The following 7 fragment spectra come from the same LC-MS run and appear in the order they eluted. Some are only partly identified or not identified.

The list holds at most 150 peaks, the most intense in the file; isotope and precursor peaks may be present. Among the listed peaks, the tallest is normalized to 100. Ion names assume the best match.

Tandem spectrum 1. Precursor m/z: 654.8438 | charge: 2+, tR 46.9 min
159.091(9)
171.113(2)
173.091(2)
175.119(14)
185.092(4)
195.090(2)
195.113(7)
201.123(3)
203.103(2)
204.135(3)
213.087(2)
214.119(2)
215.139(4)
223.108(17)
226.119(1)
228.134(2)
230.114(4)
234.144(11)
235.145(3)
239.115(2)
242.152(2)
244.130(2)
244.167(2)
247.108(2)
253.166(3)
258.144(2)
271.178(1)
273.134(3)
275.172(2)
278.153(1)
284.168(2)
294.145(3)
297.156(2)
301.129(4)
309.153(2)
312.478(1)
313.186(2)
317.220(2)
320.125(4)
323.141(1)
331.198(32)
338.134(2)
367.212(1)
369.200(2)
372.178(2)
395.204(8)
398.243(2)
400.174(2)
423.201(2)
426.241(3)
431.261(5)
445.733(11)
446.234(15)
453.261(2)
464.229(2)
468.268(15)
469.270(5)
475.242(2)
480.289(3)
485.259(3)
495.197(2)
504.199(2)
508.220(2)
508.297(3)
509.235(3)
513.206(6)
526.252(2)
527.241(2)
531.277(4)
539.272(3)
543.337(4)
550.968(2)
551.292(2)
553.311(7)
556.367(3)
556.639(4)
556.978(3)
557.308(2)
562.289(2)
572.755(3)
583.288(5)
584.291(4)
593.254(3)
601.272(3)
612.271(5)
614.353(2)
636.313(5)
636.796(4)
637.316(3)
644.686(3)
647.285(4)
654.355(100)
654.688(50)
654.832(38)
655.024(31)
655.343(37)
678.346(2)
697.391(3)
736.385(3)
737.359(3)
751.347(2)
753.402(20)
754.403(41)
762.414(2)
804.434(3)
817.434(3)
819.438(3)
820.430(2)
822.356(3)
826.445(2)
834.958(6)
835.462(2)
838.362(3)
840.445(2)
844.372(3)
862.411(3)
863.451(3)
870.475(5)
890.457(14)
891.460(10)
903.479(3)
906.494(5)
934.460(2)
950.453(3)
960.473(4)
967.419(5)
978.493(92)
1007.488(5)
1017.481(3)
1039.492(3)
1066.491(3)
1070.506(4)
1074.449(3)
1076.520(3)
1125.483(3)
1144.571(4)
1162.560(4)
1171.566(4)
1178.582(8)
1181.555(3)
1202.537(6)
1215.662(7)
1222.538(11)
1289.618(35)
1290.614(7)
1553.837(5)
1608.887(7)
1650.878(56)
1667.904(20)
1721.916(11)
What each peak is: 234.14 y2, 331.20 y3, 1039.49 y9, 562.29 b4, 762.41 b6, 863.45 b7, 978.49 b8, 1162.56 b10, 313.19 y3-H2O, 1178.58 y10-NH3, 253.17 b2-NH3, 960.47 b8-H2O, 1144.57 b10-H2O, 835.46 a7
Call: IRYESLTDPSK
P(correct): 0.55
Not ruled out: something unlisted, probability 0.45
Observed mass: 1307.673 Da

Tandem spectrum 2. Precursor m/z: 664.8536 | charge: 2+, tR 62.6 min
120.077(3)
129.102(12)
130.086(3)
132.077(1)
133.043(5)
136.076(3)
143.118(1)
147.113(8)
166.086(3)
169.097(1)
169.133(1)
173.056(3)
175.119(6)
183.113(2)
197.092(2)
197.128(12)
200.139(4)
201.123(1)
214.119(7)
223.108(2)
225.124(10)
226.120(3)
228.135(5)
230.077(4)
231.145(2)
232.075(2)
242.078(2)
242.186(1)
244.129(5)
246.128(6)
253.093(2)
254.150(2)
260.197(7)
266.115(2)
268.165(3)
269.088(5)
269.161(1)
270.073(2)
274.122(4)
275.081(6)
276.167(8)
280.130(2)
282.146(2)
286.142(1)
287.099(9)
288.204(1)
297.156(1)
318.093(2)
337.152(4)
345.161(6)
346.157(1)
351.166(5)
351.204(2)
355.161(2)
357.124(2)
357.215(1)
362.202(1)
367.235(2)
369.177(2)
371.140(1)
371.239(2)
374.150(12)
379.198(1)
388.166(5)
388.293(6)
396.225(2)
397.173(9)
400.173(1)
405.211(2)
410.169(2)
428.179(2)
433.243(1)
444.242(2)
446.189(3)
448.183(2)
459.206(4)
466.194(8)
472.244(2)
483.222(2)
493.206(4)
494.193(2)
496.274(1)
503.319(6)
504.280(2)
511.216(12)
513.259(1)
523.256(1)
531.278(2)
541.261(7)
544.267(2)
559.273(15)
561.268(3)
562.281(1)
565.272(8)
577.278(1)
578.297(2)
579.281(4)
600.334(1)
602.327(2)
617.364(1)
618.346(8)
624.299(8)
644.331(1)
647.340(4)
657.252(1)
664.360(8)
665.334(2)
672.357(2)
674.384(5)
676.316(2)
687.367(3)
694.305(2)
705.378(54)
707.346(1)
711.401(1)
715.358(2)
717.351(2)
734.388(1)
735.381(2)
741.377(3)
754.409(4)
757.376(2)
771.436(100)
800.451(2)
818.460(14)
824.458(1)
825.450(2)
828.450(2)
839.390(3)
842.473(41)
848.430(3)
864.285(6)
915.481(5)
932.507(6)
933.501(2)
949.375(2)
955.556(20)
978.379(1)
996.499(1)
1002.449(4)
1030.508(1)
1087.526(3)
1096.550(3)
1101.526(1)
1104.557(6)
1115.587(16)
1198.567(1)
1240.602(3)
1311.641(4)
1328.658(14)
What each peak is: 175.12 y1, 276.17 y2, 405.21 y3, 504.28 y4, 617.36 y5, 674.38 y6, 771.44 y7, 842.47 y8, 955.56 y9, 1115.59 y10, 214.12 b2, 374.15 b3, 600.33 y5-NH3, 754.41 y7-NH3, 824.46 y8-H2O, 825.45 y8-NH3, 197.09 b2-NH3, 357.12 b3-NH3, 346.16 a3, 226.12 internal-APG, 268.17 internal-PGI, 345.16 internal-C(+57.02)LA, 367.24 internal-PGIV, 388.17 internal-NC(+57.02)L, 459.21 internal-NC(+57.02)LA, 496.27 internal-PGIVE, 133.04 imm. C(cam)
Call: VNC(+57.02)LAPGIVETR
P(correct): 0.99
Calculated mass: 1327.6918 Da | Mass error: +0.6 ppm | Intensity explained: 35% | Cleavages seen: 10 of 11 | Observed mass: 1327.693 Da | Residues the ladder does not order: V1-N2
Probably co-isolated: LMGTYVVEATNK (2+, m/z 663.34): 147.11 y1, 362.20 y3, 433.24 y4, 562.28 y5, 665.33 b6

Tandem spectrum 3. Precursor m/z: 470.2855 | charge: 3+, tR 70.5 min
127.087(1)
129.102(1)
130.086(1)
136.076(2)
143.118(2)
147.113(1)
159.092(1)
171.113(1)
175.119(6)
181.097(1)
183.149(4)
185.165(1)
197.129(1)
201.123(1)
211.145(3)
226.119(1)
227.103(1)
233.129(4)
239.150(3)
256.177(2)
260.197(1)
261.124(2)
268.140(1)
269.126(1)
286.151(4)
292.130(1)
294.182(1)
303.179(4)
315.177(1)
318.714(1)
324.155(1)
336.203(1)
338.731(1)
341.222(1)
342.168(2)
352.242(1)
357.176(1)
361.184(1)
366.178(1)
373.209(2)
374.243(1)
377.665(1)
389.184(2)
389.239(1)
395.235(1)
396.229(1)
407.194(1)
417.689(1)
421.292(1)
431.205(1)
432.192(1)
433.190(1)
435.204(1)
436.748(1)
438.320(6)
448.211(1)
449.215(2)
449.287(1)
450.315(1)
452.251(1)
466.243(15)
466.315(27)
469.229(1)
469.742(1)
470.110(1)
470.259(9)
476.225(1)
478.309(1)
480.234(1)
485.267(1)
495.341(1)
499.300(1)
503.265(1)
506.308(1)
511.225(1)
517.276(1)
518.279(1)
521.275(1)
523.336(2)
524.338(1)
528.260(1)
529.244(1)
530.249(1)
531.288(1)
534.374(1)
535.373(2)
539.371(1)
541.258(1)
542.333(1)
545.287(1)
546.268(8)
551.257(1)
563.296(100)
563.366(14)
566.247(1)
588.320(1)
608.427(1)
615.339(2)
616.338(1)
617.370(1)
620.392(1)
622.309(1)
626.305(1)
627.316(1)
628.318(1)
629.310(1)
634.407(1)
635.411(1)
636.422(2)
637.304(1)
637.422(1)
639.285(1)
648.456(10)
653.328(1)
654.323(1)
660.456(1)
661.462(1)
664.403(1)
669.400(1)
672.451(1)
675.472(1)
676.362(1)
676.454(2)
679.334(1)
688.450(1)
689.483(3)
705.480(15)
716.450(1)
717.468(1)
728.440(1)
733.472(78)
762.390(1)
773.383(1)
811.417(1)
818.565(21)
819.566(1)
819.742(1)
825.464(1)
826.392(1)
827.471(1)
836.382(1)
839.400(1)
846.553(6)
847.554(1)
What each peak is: 175.12 y1, 303.18 y2, 466.24 y3, 563.30 y4, 256.18 b2, 466.32 b4, 563.37 b5, 676.45 b6, 338.73 b6++, 733.47 b7, 846.55 b8, 286.15 y2-NH3, 449.22 y3-NH3, 545.29 y4-H2O, 546.27 y4-NH3, 239.15 b2-NH3, 336.20 b3-NH3, 449.29 b4-NH3, 716.45 b7-NH3, 438.32 a4, 535.37 a5, 648.46 a6, 705.48 a7, 818.57 a8, 143.12 internal-IG-CO, 171.11 internal-IG, 183.15 internal-PL-CO, 211.15 internal-PL, 233.13 internal-PY-CO, 261.12 internal-PY, 292.13 internal-YQ, 389.18 internal-PYQ, 136.08 imm. Y, 819.57 a8 M+1, 847.55 b8 M+1
Call: VRPLPIGIPYQR
P(correct): 0.99
Calculated mass: 1407.8351 Da | Mass error: -0.3 ppm | Intensity explained: 85% | Cleavages seen: 9 of 11 | Observed mass: 1407.835 Da | Residues the ladder does not order: V1-R2, P3-L4

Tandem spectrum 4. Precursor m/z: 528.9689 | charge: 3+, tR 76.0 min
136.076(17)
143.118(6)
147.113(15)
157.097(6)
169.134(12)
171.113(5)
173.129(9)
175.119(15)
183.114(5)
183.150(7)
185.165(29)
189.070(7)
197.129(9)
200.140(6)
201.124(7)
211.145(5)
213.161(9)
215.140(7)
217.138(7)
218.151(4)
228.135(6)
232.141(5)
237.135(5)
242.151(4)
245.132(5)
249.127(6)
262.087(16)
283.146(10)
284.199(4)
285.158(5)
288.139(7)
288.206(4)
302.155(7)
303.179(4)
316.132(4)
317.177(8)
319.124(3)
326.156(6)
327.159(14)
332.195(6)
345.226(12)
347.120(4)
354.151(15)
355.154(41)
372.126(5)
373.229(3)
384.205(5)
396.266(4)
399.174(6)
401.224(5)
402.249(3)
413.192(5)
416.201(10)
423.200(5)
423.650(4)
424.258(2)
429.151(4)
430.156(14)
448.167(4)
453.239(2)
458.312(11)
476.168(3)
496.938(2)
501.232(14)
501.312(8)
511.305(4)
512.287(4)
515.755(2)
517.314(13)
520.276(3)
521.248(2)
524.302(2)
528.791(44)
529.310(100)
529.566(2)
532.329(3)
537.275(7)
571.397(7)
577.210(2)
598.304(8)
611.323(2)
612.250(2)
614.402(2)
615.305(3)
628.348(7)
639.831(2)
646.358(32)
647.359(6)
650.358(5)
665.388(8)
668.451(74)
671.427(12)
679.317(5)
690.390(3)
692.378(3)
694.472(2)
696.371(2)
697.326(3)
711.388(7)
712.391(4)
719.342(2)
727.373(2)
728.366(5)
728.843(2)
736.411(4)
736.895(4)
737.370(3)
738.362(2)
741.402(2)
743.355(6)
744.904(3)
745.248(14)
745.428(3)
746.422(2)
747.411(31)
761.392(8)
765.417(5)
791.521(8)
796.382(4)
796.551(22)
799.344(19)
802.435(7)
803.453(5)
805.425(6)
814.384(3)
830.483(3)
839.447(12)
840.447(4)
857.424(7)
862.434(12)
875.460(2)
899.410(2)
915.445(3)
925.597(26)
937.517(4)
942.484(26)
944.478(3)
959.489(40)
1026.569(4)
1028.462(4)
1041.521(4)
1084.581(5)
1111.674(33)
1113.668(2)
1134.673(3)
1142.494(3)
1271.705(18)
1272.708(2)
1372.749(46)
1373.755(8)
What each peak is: 175.12 y1, 232.14 y2, 345.23 y3, 458.31 y4, 571.40 y5, 668.45 y6, 796.55 y7, 925.60 y8, 1111.67 y9, 1271.71 y10, 1372.75 y11, 736.41 y12++, 213.16 b2, 185.17 a2, 284.20 internal-IIG, 430.16 internal-TC(+57.02)W-H2O, 448.17 internal-TC(+57.02)W, 577.21 internal-TC(+57.02)WE, 1272.71 y10 M+1, 1373.76 y11 M+1
Call: LVTC(+57.02)WEKPIIIGR
P(correct): 0.99
Calculated mass: 1583.8858 Da | Mass error: -0.6 ppm | Intensity explained: 26% | Cleavages seen: 12 of 12 | Observed mass: 1583.885 Da | Residues the ladder does not order: none
Probably co-isolated: VHFVDLAGVETIQR (3+, m/z 528.62): 237.14 b2, 303.18 y2, 384.21 b3, 517.31 y4, 598.30 b5, 646.36 y5, 711.39 b6, 745.43 y6, 839.45 b8

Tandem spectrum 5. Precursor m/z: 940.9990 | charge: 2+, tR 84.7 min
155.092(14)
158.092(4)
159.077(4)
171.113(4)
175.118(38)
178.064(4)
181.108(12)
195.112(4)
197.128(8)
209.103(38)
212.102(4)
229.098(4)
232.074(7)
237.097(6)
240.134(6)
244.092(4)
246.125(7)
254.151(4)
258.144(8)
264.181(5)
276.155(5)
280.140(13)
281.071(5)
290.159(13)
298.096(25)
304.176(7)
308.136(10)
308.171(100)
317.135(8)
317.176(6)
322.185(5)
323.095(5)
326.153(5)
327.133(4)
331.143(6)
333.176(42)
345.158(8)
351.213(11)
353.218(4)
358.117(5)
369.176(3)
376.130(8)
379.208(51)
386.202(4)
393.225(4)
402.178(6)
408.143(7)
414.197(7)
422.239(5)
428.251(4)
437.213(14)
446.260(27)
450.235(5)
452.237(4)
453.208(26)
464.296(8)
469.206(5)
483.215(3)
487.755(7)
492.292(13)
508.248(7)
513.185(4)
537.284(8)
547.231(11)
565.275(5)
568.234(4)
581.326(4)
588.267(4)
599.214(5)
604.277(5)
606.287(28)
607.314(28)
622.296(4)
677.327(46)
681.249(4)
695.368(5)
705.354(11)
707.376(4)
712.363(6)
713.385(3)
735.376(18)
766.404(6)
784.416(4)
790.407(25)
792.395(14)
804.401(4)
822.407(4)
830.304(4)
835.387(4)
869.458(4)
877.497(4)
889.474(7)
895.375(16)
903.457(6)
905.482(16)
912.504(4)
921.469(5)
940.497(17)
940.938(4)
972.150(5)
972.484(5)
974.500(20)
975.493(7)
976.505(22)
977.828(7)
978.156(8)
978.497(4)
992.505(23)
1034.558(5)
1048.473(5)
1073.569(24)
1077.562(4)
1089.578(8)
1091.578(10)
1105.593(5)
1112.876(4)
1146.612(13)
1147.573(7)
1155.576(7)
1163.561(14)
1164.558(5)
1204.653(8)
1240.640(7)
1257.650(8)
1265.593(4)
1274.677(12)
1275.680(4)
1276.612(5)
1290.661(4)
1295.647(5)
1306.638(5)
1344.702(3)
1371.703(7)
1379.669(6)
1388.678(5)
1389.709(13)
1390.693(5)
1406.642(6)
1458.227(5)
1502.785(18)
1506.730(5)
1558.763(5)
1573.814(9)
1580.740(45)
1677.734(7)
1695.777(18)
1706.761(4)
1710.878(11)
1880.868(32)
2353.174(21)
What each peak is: 276.16 y2, 333.18 y3, 446.26 y4, 606.29 y5, 677.33 y6, 790.41 y7, 889.47 y8, 976.51 y9, 1089.58 y10, 1146.61 y11, 1274.68 y12, 1389.71 y13, 1502.79 y14, 1573.81 y15, 1710.88 y16, 171.11 b2, 308.17 b3, 379.21 b4, 492.29 b5, 607.31 b6, 735.38 b7, 792.40 b8, 905.48 b9, 992.51 b10, 1091.58 b11, 1204.65 b12, 258.14 y2-H2O, 428.25 y4-H2O, 1257.65 y12-NH3, 1371.70 y13-H2O, 290.16 b3-H2O, 974.50 b10-H2O, 487.76 b10-H2O++, 1073.57 b11-H2O, 537.28 b11-H2O++, 766.40 b15-NH3++, 351.21 a4, 464.30 a5, 707.38 a7, 181.11 internal-AH-CO, 209.10 internal-AH, 232.07 internal-AC(+57.02), 244.09 internal-DQ, 280.14 internal-AHA, 322.19 internal-HAL, 331.14 internal-C(+57.02)IG, 345.16 internal-IAC(+57.02), 386.20 internal-QGLS, 393.23 internal-AHAL, 402.18 internal-AC(+57.02)IG, 414.20 internal-LDQG, 437.21 internal-HALD, 1275.68 y12 M+1
Call: VAHALDQGLSVIAC(+57.02)IGEK
P(correct): 0.99
Calculated mass: 1879.9826 Da | Mass error: +0.5 ppm | Intensity explained: 54% | Cleavages seen: 15 of 17 | Observed mass: 1879.983 Da | Residues the ladder does not order: V1-A2, E17-K18

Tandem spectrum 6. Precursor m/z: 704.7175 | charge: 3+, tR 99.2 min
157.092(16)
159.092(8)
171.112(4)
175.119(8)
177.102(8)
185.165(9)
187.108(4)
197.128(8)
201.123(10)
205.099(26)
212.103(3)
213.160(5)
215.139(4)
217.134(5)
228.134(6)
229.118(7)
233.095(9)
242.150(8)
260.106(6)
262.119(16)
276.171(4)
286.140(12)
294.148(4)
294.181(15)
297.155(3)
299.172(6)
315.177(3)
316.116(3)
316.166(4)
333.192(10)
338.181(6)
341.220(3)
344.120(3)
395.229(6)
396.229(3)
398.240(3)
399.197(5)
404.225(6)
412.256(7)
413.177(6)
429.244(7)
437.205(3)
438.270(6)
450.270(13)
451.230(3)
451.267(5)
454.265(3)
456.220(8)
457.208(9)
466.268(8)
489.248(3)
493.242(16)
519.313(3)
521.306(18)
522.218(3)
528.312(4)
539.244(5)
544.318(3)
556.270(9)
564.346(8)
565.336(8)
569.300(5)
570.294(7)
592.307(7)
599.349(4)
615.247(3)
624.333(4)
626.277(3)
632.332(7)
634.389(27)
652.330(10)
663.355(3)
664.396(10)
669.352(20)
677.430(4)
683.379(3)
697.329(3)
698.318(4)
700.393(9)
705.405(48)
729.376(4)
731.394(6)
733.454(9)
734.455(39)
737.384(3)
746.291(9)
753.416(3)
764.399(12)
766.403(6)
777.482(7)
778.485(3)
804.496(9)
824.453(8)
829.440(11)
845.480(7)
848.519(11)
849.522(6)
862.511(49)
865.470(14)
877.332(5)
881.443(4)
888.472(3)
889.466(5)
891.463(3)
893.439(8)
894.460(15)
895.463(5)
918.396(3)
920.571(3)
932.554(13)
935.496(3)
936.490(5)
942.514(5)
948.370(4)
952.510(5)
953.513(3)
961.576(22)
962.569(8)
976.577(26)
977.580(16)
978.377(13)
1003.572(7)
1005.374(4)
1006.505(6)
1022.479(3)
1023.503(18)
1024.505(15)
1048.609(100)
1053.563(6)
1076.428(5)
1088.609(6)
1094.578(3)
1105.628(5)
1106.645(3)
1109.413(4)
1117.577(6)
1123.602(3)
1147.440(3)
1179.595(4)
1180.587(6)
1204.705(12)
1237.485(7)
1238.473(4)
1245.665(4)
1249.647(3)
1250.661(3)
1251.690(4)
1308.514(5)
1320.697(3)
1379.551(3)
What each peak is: 294.15 y2, 493.24 y5, 592.31 y6, 663.36 y7, 764.40 y8, 893.44 y9, 1006.51 y10, 624.33 y12++, 213.16 b2, 556.27 b5, 669.35 b6, 766.40 b7, 865.47 b8, 429.24 y5-CH4SO, 528.31 y6-CH4SO, 599.35 y7-CH4SO, 700.39 y8-CH4SO, 829.44 y9-CH4SO, 942.51 y10-CH4SO, 539.24 b5-NH3, 652.33 b6-NH3, 1088.61 b10-H2O, 185.17 a2, 683.38 prec-CH4SO+++
Call: VLDNNIPVIQLETAVGAAM(+15.99)K
P(correct): 0.90
Calculated mass: 2111.1296 Da | Mass error: +0.5 ppm | Intensity explained: 15% | Cleavages seen: 12 of 19 | Observed mass: 2111.131 Da | Residues the ladder does not order: V1-L2, D3-N5, I9-Q10, G16-A18, M19-K20
Probably co-isolated: TMMYQHADMAGAAVIAGVFK (3+, m/z 704.67): 233.10 b2, 294.18 y2, 450.27 y4, 521.31 y5, 634.39 y6, 733.45 y7, 804.50 y8, 932.55 y10, 978.38 b8, 1109.41 b9, 1249.65 y13, 1308.51 b12, 1320.70 y14, 1379.55 b13

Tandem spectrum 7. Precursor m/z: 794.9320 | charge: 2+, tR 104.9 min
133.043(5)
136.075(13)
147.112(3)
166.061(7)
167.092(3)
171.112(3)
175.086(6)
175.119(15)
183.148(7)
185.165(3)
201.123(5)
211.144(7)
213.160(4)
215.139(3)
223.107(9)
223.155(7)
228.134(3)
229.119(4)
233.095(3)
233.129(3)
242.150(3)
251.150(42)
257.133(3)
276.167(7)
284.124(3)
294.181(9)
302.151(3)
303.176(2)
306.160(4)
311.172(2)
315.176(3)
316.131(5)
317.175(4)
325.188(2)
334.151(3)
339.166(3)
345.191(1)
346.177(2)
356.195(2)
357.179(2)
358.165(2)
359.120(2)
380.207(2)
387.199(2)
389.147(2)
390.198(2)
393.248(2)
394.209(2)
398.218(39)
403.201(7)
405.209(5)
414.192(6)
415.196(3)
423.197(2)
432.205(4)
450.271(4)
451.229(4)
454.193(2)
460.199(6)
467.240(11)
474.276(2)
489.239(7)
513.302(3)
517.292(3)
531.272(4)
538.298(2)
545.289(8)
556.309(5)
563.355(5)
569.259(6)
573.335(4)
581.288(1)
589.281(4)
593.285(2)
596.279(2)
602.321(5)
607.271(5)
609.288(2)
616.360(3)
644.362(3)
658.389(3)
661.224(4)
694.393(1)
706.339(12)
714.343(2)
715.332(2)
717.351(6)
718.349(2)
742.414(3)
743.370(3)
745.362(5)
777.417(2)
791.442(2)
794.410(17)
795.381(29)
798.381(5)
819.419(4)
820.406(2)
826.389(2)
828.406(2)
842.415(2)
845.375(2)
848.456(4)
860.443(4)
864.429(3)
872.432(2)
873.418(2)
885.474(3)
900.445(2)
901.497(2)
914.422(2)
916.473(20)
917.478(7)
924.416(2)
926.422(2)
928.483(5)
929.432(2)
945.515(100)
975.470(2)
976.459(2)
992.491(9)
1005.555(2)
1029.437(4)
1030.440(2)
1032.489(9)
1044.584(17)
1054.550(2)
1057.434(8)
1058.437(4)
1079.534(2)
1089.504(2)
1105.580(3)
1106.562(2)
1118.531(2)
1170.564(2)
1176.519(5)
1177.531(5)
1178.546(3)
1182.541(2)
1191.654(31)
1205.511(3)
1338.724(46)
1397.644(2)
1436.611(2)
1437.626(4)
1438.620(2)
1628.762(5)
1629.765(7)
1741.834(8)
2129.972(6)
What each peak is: 175.12 y1, 573.34 y5, 791.44 y7, 848.46 y8, 1044.58 y10, 1191.65 y11, 1338.72 y12, 251.15 b2, 398.22 b3, 545.29 b4, 644.36 b5, 345.19 y3-H2O, 346.18 y3-NH3, 556.31 y5-NH3, 928.48 y9-NH3, 380.21 b3-H2O, 223.16 a2, 517.29 a4, 616.36 a5, 183.15 internal-PL-CO, 211.14 internal-PL, 215.14 internal-LT, 302.15 internal-PGF, 394.21 internal-FFV, 432.21 internal-HFF, 531.27 internal-HFFV
Call: LHFFVPGFAPLTSR
P(correct): 0.99
Calculated mass: 1587.8562 Da | Mass error: -4.2 ppm | Intensity explained: 31% | Cleavages seen: 8 of 13 | Observed mass: 1587.849 Da | Residues the ladder does not order: L1-H2, F8-A9, P10-S13

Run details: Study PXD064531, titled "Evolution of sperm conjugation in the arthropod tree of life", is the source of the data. The sample: organism: Cuerna striata; material: spermatostyles (pooled from several males); extract: SDS-PAGE gel slice, in-gel tryptic digest; fraction: gel slice 3. The digest was prepared with trypsin. Acquisition instrument: Orbitrap Fusion Lumos.